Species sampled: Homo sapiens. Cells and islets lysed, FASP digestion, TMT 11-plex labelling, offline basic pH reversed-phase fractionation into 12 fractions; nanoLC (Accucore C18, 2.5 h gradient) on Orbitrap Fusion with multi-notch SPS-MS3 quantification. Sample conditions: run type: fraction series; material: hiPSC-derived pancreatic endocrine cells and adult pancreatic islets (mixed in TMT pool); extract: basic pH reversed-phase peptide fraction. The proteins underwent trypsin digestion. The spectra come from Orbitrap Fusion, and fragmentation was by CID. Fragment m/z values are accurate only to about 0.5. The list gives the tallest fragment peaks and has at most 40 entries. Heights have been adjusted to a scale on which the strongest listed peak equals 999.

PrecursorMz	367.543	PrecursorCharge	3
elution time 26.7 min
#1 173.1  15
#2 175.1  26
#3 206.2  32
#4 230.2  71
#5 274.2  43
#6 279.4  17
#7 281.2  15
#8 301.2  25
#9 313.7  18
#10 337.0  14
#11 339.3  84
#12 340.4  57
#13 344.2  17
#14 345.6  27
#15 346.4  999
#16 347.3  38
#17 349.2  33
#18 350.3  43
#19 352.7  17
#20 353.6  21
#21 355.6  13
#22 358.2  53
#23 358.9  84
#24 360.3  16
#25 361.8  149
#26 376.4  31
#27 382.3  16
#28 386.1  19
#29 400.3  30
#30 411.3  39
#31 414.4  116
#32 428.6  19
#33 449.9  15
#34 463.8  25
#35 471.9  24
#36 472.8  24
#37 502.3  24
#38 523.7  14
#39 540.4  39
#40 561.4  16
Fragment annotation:
175.1	y(1)
274.2	y(2)
411.3	y(3)
206.2	y(3)++
540.4	y(4)
301.2	b(1)
463.8	b(6)++
414.4	b(5)++ or b(2)
361.8	p-H2O+++
Likeliest peptide: (+229.16)-AIM(+15.99)EHVR (confidence 0.98)
Formula: C44[13C]4H82N13[15N]O13S; Calculated mass: 1099.6011 Da; Bond coverage: 5 of 6; Precursor neutral mass: 1099.607 Da